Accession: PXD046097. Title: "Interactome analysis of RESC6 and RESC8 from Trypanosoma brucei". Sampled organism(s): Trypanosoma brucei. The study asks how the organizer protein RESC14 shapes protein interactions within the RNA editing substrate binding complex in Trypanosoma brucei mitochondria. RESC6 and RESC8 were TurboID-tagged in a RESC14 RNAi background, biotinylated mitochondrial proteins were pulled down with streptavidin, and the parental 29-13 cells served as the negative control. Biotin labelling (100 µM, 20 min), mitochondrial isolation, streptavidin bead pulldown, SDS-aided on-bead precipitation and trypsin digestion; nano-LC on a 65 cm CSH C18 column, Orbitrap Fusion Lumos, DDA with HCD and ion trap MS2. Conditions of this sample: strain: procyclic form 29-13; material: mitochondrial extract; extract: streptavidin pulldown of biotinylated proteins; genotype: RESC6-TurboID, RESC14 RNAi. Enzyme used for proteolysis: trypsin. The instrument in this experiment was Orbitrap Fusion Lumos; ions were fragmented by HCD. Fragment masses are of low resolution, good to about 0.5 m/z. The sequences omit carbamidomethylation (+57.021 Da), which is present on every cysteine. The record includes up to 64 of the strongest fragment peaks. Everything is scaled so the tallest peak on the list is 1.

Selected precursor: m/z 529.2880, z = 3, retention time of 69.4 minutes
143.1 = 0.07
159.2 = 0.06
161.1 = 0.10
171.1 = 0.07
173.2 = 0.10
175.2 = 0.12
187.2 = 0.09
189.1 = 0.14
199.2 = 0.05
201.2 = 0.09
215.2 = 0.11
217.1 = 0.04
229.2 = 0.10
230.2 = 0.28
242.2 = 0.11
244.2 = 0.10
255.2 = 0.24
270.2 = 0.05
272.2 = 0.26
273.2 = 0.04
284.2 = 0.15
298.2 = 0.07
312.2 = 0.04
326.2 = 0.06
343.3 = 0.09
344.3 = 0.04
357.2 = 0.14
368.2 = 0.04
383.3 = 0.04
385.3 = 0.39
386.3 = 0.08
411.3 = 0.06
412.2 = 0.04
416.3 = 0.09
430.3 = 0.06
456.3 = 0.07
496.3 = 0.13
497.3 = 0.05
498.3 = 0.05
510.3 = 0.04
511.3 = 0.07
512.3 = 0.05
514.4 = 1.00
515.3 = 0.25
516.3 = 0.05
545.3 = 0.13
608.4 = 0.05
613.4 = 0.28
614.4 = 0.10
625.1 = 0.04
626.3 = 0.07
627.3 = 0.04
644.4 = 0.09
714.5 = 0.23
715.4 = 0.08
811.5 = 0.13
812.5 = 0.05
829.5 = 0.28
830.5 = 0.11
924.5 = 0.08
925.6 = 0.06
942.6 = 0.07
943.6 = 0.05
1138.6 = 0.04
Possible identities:
#1 STLQDVLDTVELPR (near certain, 99%)
Monoisotopic mass: 1584.8359 Da; Bond coverage: 11 of 13; Precursor neutral mass: 1584.842 Da; Order taken from the database: S1-T2, L3-Q4
Assignments:
a2	161.1
b2-H2O	171.1
y1	175.2
b2	189.1
y2-NH3	255.2
y2	272.2
b3-H2O	284.2
y3	385.3
y3 M+1	386.3
b4	430.3
y4-H2O	496.3
y4	514.4
y4 M+1	515.3
b5	545.3
y5	613.4
y5 M+1	614.4
b6-H2O	626.3
b6	644.4
y6	714.5
y6 M+1	715.4
y7-H2O	811.5
y7	829.5
y7 M+1	830.5
y8-H2O	924.5
y8	942.6
y8 M+1	943.6
y10-H2O	1138.6